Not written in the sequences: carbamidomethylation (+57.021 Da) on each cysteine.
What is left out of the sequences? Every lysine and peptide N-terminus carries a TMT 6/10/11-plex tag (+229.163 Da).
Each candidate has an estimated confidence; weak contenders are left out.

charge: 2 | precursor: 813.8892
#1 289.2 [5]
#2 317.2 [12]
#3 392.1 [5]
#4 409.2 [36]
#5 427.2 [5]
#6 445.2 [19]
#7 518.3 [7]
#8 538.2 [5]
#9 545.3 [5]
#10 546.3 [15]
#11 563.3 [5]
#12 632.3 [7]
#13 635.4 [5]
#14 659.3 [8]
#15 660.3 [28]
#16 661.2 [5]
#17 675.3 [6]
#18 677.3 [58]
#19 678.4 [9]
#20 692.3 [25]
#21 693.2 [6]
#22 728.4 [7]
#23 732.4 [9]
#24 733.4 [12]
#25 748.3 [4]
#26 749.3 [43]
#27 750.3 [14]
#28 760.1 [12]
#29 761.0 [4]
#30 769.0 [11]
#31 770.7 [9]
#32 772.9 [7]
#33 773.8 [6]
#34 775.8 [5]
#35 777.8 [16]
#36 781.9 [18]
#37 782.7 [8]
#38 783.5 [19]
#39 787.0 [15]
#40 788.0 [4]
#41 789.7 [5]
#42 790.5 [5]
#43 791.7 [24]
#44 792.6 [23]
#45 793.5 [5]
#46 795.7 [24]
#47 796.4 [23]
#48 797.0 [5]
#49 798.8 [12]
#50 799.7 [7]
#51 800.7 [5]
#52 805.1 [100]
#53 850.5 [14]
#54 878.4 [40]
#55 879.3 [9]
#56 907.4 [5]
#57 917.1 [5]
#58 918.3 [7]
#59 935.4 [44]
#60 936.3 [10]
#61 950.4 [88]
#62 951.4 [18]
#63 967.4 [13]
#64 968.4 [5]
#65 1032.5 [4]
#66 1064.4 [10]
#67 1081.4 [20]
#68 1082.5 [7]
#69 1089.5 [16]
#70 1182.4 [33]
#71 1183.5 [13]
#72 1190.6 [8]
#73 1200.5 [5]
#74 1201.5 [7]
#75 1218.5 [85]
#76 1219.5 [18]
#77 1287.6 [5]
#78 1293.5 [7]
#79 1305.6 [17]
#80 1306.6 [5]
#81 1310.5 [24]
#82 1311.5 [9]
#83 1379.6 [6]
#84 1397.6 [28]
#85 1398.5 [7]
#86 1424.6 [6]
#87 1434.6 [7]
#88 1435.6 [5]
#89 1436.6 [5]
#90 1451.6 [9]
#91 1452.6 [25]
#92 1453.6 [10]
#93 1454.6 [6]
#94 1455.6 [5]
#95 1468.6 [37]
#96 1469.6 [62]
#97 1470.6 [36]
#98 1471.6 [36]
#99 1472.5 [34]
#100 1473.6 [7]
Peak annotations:
409.2 → y3+
538.2 → y4+
692.3 → y6+
749.3 → y7+
967.4 → y8+
1081.4 → y9+
1182.4 → y10+
1310.5 → y11+
317.2 → b1+
445.2 → b2+
546.3 → b3+
660.3 → b4+
878.4 → b5+
935.4 → b6+
1032.5 → b7+
1089.5 → b8+
1218.5 → b9+
1305.6 → b10+
1452.6 → b11+
392.1 → y3-NH3+
675.3 → y6-NH3+
732.4 → y7-NH3+
950.4 → y8-NH3+
1064.4 → y9-NH3+
1293.5 → y11-NH3+
427.2 → b2-H2O+
918.3 → b6-NH3+
1200.5 → b9-H2O+
1201.5 → b9-NH3+
1287.6 → b10-H2O+
1434.6 → b11-H2O+
289.2 → a1+
518.3 → a3+
632.3 → a4+
850.5 → a5+
907.4 → a6+
1424.6 → a11+
805.1 → prec-H2O++
661.2 → b4+ 13C
693.2 → y6+ 13C
750.3 → y7+ 13C
879.3 → b5+ 13C
936.3 → b6+ 13C
951.4 → y8-NH3+ 13C
968.4 → y8+ 13C
1082.5 → y9+ 13C
1183.5 → y10+ 13C
1219.5 → b9+ 13C
1306.6 → b10+ 13C
1311.5 → y11+ 13C
1453.6 → b11+ 13C
Peptide call: SQTNW(+31.99)GPGESFR [highly likely]
Modifications: dioxidation on W5; Elemental formula: C67[13C]4H104N19[15N]O24; Calculated monoisotopic mass: 1625.7637 Da; Mass error: +0.1 ppm; Share of listed intensity explained: 58%; Backbone bonds with an ion: 11 of 11; From protein: Lamin-B2 (Lmnb2, P21619); Position in protein: 526-537; Species: Mus musculus; Observed mass: 1625.764 Da; Order taken from the database: none

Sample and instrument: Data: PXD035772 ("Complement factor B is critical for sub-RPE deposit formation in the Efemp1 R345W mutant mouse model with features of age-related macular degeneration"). The sample material stems from Mus musculus. Digestion: trypsin. Note that the data were acquired on Orbitrap Fusion Lumos with CID fragmentation. Fragment m/z values are accurate only to about 0.5.